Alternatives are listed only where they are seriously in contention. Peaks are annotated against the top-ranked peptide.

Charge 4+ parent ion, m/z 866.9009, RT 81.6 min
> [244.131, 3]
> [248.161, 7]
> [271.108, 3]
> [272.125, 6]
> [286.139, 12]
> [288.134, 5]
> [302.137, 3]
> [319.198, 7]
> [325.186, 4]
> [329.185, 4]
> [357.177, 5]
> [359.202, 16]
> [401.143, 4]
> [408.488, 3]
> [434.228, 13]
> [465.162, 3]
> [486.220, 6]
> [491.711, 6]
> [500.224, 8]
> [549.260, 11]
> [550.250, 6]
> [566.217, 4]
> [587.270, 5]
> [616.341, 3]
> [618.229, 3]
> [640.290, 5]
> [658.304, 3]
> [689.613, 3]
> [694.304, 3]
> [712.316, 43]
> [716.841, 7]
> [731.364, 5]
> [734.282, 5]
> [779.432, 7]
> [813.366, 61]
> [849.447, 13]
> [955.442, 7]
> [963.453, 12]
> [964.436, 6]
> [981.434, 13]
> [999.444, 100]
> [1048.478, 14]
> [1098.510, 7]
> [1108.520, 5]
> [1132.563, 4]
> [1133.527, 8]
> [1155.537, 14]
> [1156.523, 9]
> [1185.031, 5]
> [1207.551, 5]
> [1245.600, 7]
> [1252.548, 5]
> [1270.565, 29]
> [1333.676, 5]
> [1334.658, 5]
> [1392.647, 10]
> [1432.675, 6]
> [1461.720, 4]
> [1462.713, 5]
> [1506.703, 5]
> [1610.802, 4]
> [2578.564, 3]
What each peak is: 248.161 y2+ +TK, 319.198 y3+ +A, 434.228 y4+ +D, 549.260 y5+ +D, 712.316 y6+ +Y, 813.366 y7+ +T, 999.444 y8+ +W, 500.224 y8++, 1098.510 y9+ +V, 1155.537 y10+ +G, 1270.565 y11+ +D, 286.139 b3+ +AVD, 357.177 b4+ +A, 486.220 b5+ +E, 587.270 b6+ +T, 658.304 b7+ +A, 1333.676 b12+, 1461.720 b13+ +Q, 731.364 b13++, 1048.478 b19++, 694.304 y6-H2O+, 981.434 y8-H2O+, 491.711 y8-NH3++, 1252.548 y11-H2O+, 640.290 b7-H2O+, 329.185 a4+, 272.125 int(GVD), 288.134 int(WT), 302.137 int(AET), 401.143 int(NDNG), 465.162 int(YDDA), 1462.713 b13+ isotope
Best match: AVDAETAEKAFK[Lactyl]QYANDNGVDGVWTYDDATK, about even, 50%; else AVDAETAEK[Lactyl]AFKQYANDNGVDGVWTYDDATK, less likely, 25%
Localization is not certain.
Precursor neutral mass: 3463.574 Da

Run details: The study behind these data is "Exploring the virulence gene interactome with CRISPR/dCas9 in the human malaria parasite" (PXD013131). The sample originates from Plasmodium falciparum 3D7. enzyme=trypsin. The mass spectrometer used was Q Exactive HF-X, with HCD as the fragmentation method.